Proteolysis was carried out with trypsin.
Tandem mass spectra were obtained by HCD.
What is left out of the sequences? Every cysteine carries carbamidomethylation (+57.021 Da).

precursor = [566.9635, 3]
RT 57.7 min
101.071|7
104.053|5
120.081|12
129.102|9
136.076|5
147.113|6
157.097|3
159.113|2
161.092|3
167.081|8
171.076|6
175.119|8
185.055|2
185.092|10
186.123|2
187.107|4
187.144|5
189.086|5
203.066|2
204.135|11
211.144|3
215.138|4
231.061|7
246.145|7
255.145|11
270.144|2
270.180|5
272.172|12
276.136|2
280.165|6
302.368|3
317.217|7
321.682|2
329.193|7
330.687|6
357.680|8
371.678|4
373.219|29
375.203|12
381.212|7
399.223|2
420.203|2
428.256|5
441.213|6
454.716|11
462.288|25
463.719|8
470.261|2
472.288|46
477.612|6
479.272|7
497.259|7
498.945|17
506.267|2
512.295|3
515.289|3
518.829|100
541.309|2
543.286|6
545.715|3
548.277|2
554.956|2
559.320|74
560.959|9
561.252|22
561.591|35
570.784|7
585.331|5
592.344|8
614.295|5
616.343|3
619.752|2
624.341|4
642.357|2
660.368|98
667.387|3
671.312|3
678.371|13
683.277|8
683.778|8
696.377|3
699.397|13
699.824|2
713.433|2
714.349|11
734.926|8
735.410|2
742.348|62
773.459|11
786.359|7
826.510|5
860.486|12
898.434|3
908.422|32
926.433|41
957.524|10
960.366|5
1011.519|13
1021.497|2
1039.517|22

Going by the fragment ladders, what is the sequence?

Given a precursor m/z of 566.9635 and a charge of 3+, the neutral mass equals 1697.869 Da.

We read the y series from the C-terminus, starting from water plus a proton (19.018):
y1 175.119: +156.101 = R
y2 272.172: +97.053 = P
y3 373.219: +101.047 = T
y4 472.288: +99.069 = V
y5 559.320: +87.032 = S
y6 660.368: +101.048 = T
y7 773.459: +113.091 = L/I
y8 860.486: +87.027 = S
From: last y ion; to: whole peptide (MH+); difference: 838.39 = an unread stretch

The b series is read from the N-terminus and starts from a proton (1.007):
b2 231.061: +230.054 = tentatively D + D
b? 614.295: +383.234 = an unread stretch
b? 671.312: +57.017 = G
b? 742.348: +71.036 = A
b? 926.433: +184.085 = possibly P + S
b? 1039.517: +113.084 = L/I

From b 742.348, y 860.486 and the neutral mass: 97.05 = P

The steps fix (230.054 Da)(383.234 Da)GAPSLTSVTPR, where a mass stands for residues that they leave open. Mass does not tell L from I, so L stands for either.

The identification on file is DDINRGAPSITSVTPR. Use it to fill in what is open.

Gap 230.054 -> DD (230.054)
Gap 383.234 -> INR (383.228)
Whole peptide: calculated 1697.870 Da, measured 1697.869.

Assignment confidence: confident, 99%
Marked peaks:
  660.368 y6
  559.320 y5
  742.348 b7
  472.288 y4
  926.433 b9
  908.422 b9-H2O
  373.219 y3
  1039.517 b10
  678.371 y13++
  1011.519 a10
  272.172 y2
  860.486 y8
  773.459 y7
  714.349 a7
  255.145 y2-NH3
  454.716 b9-H2O++
  185.092 int(PS)
  560.959 precursor-H2O+++
  463.719 b9++
  175.119 y1
  167.081 int(PS-H2O)
  231.061 b2
  570.784 b11++
  479.272 y9++
  330.687 y6++
  171.076 int(TS-H2O)
  280.165 y5++
  187.144 int(IT-CO)
  614.295 b5
  189.086 int(TS)
  215.138 int(IT)
  187.107 int(SV)
  371.678 b7++
  157.097 int(PS-CO)
  671.312 b6
  898.434 a9
  161.092 int(TS-CO)
  541.309 y5-H2O
  420.203 b8++
  642.357 y6-H2O
  321.682 y6-H2O++
  159.113 int(SV-CO)
  399.223 int(PSIT)
  203.066 a2
  1021.497 b10-H2O